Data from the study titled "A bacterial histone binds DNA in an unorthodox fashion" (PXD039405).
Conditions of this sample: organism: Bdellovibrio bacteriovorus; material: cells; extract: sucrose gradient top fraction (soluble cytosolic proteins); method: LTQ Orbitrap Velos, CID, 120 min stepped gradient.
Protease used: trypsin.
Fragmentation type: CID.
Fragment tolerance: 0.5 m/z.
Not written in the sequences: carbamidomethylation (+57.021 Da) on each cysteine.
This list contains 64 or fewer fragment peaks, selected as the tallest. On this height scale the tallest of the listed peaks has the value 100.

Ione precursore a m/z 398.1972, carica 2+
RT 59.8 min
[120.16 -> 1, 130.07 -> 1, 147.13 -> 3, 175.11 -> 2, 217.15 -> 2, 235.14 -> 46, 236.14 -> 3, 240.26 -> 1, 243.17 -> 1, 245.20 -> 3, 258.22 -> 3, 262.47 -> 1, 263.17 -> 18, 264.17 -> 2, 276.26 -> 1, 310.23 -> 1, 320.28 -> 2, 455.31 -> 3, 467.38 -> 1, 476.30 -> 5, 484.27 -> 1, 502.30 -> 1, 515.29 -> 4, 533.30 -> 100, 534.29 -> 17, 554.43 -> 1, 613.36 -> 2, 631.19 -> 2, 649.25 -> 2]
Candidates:
* DFGSIEK (99%)
PTMs: none
Chemical formula: C35H54N8O13
Calculated monoisotopic mass: 794.3810 Da
Precursor error: -1.5 ppm
Intensity explained: 86%
Bonds covered: 3 of 6
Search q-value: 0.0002
Taxon: Bdellovibrio bacteriovorus
Neutral mass: 794.380 Da
Residues whose order the peaks leave open: D1-F2, S4-E6
Peak annotations:
[120.16 -> 1 = unknown, 130.07 -> 1 = unknown, 147.13 -> 3 = y1, 175.11 -> 2 = unknown, 217.15 -> 2 = unknown, 235.14 -> 46 = a2, 236.14 -> 3 = unknown, 240.26 -> 1 = unknown, 243.17 -> 1 = unknown, 245.20 -> 3 = b2-H2O, 258.22 -> 3 = unknown, 262.47 -> 1 = unknown, 263.17 -> 18 = b2, 264.17 -> 2 = unknown, 276.26 -> 1 = unknown, 310.23 -> 1 = unknown, 320.28 -> 2 = unknown, 455.31 -> 3 = unknown, 467.38 -> 1 = unknown, 476.30 -> 5 = y4, 484.27 -> 1 = unknown, 502.30 -> 1 = unknown, 515.29 -> 4 = y5-H2O, 533.30 -> 100 = y5, 534.29 -> 17 = y5 13C, 554.43 -> 1 = unknown, 613.36 -> 2 = unknown, 631.19 -> 2 = b6-H2O, 649.25 -> 2 = unknown]